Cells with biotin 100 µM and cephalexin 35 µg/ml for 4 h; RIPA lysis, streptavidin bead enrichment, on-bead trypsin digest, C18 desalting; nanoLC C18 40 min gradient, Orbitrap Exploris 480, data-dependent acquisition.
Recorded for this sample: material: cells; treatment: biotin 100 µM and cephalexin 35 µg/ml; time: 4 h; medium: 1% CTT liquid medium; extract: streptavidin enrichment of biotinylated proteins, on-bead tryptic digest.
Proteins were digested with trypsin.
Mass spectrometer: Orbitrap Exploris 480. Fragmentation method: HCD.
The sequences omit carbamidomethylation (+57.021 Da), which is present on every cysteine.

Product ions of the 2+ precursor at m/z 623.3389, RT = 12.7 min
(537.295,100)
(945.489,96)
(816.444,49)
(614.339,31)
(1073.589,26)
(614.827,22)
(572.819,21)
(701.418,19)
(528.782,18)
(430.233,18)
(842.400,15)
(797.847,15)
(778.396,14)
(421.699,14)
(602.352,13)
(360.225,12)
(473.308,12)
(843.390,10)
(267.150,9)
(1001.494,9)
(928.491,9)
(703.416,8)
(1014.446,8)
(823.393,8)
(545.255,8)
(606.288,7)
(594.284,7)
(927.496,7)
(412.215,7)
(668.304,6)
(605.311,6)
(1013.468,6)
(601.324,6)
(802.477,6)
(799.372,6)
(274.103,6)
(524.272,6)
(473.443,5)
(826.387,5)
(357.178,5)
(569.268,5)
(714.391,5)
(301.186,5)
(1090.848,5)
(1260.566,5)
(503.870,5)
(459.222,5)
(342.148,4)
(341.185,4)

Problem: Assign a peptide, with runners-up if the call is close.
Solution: TAKEDVELGGVK
Confidence: 0.99

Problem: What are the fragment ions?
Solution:
* 360.225 = y4
* 473.308 = y5
* 602.352 = y6
* 701.418 = y7
* 816.444 = y8
* 945.489 = y9
* 1073.589 = y10
* 537.295 = y10++
* 572.819 = y11++
* 301.186 = b3
* 430.233 = b4
* 545.255 = b5
* 528.782 = y10-NH3++
* 412.215 = b4-H2O
* 614.339 = p-H2O++
* 614.827 = p-NH3++
* 357.178 = ELGG internal

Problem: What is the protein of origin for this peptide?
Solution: Cytochrome P450 (HNV28_30780, A0A7Y4INR4), residues 318 to 329.

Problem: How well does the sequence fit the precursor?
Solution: Calculated m/z 623.3379 implies an error of +1.6 ppm.

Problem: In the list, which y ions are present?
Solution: y4, y5, y6, y7, y8, y9, y10 and y11.

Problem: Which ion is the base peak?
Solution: You are looking at y10++ at m/z 537.295, which corresponds to the last 10 residues (KEDVELGGVK), charge 2+.